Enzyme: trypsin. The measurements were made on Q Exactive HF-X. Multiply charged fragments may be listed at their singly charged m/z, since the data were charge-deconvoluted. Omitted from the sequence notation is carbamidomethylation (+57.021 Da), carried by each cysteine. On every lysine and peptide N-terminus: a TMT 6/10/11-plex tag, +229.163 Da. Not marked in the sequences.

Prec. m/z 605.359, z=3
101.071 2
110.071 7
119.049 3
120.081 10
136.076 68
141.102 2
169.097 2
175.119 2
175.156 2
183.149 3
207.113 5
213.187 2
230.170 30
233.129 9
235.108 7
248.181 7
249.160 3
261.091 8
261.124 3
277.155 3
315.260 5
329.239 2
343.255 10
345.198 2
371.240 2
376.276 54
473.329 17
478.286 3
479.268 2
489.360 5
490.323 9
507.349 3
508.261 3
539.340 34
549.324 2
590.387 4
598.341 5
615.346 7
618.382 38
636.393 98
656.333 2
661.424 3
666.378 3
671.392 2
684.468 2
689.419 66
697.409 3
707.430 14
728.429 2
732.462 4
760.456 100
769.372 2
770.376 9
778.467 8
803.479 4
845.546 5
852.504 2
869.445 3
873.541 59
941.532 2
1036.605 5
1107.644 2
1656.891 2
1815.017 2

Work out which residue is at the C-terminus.
K (lysine).

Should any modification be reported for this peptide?
Negative.

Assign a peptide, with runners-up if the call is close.
IFQAALYAAPYK
Match probability: 99%

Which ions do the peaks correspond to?
760.456 -> b5 | 636.393 -> y3 | 136.076 -> imm. Y | 689.419 -> b4 | 873.541 -> b6 | 376.276 -> y1 | 618.382 -> b3 | 539.340 -> y2 | 230.170 -> cleaved tag | 707.430 -> y4 | 343.255 -> b1 | 120.081 -> imm. F | 233.129 -> int(PY-CO) | 490.323 -> b2 | 778.467 -> y5 | 235.108 -> int(YA) | 1036.605 -> b7 | 845.546 -> a6 | 207.113 -> int(YA-CO) | 315.260 -> a1 | 732.462 -> a5 | 590.387 -> a3 | 249.160 -> int(LY-CO) | 277.155 -> int(LY) | 661.424 -> a4 | 261.124 -> int(PY) | 169.097 -> int(AP) | 941.532 -> y6 | 1107.644 -> b8 | 141.102 -> int(AP-CO) | 101.071 -> imm. Q